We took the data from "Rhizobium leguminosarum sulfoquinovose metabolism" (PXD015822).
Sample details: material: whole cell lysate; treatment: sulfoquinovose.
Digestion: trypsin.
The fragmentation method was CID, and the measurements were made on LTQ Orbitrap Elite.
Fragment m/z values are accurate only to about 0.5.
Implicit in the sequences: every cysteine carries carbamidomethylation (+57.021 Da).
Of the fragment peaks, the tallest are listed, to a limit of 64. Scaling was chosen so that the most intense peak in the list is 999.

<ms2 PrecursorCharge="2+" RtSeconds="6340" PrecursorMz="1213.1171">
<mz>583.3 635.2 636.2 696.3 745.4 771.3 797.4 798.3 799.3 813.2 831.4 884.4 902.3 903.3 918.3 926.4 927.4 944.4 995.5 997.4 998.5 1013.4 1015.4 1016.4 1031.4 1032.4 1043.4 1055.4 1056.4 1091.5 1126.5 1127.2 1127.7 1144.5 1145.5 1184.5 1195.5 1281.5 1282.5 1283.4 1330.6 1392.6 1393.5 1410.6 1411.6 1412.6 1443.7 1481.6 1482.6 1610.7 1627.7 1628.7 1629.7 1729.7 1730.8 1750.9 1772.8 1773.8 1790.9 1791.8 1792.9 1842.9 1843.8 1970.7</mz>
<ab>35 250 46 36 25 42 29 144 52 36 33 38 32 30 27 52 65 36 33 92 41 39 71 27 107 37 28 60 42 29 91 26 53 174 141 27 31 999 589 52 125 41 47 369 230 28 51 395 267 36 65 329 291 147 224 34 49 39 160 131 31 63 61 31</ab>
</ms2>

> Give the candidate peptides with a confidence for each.
#1 LLIDGALTFAEPEQEYPSLYR - 99%

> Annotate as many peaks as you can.
y10: 1281.5
y10 13C: 1282.5
y12: 1481.6
y11: 1410.6
y13: 1628.7
y13 13C: 1629.7
y12 13C: 1482.6
y5: 635.2
y11 13C: 1411.6
b11: 1144.5
b16: 1790.9
y14: 1729.7
y6: 798.3
b11 13C: 1145.5
b16 13C: 1791.8
b10-H2O: 997.4
b11-H2O: 1126.5
b10: 1015.4
b15: 1627.7
y7: 927.4
y15: 1842.9
y15 13C: 1843.8
y8: 1055.4
y6 13C: 799.3
b9-H2O: 926.4
b16-H2O: 1772.8
y11-NH3: 1393.5
y5 13C: 636.2
y8 13C: 1056.4
y11-H2O: 1392.6
b7: 696.3
b9: 944.4
b6: 583.3
y17: 1970.7
b8: 797.4
y18 2+: 1043.4
b10 13C: 1016.4
y9: 1184.5

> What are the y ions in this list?
y5, y6, y7, y8, y9, y10, y11, y12, y13, y14, y15, y17 and y18.

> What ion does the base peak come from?
The peak at m/z 1281.5 is y10: the last 10 residues (PEQEYPSLYR), charge 1+.

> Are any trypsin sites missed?
No site was missed.

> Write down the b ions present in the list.
b6, b7, b8, b9, b10, b11, b15 and b16.